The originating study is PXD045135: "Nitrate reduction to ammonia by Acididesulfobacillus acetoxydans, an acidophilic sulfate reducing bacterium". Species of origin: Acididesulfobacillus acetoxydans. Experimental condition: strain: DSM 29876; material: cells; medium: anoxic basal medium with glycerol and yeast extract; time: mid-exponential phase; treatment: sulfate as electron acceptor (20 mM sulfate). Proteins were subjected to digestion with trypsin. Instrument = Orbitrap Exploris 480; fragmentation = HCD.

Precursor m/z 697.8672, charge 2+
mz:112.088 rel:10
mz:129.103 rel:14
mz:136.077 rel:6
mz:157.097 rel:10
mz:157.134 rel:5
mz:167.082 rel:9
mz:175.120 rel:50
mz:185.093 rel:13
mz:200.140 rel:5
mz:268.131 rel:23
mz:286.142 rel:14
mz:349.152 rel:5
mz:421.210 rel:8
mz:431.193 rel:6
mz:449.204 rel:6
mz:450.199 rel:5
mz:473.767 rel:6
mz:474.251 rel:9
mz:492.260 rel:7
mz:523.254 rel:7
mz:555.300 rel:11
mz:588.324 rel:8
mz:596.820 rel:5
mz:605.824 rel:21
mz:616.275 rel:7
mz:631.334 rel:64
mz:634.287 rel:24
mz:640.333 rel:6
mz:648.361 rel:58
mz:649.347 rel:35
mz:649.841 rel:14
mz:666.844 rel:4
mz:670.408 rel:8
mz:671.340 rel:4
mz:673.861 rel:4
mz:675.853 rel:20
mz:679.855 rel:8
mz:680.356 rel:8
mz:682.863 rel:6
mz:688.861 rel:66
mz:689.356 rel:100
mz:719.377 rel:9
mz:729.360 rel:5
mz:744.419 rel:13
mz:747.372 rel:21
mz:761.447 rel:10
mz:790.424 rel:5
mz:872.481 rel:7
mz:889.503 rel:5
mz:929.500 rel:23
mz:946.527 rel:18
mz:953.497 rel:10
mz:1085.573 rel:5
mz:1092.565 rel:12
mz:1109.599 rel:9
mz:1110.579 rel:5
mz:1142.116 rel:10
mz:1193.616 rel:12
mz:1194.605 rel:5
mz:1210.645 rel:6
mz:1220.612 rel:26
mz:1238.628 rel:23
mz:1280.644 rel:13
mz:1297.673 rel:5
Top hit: PSTYGQIPGYRR
How sure: very high
Also possible: nothing close
Modifications: none
Share of listed intensity explained: 77%
Cleavages seen: 8 of 11
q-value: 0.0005
Source protein: Uncharacterized protein (DEACI_1604, A0A8S0WXG5)
Location: 214-225
Observed mass: 1393.720 Da
Specificity: one end was not made by the enzyme
Explained peaks: 175.120 is y1 | 648.361 is y5 | 761.447 is y6 | 889.503 is y7 | 946.527 is y8 | 473.767 is y8²⁺ | 1109.599 is y9 | 555.300 is y9²⁺ | 1210.645 is y10 | 605.824 is y10²⁺ | 1297.673 is y11 | 185.093 is b2 | 286.142 is b3 | 449.204 is b4 | 634.287 is b6 | 747.372 is b7 | 1220.612 is b11 | 631.334 is y5-NH3 | 744.419 is y6-NH3 | 872.481 is y7-NH3 | 929.500 is y8-NH3 | 1092.565 is y9-NH3 | 1193.616 is y10-NH3 | 596.820 is y10-H2O²⁺ | 1280.644 is y11-NH3 | 640.333 is y11-H2O²⁺ | 167.082 is b2-H2O | 268.131 is b3-H2O | 431.193 is b4-H2O | 616.275 is b6-H2O | 729.360 is b7-H2O | 157.097 is a2 | 421.210 is a4 | 719.377 is a7 | 688.861 is parent-H2O²⁺ | 689.356 is parent-NH3²⁺ | 349.152 is YGQ internal | 450.199 is TYGQ internal | 474.251 is PGYR internal | 112.088 is R-NH3 immonium | 136.077 is Y immonium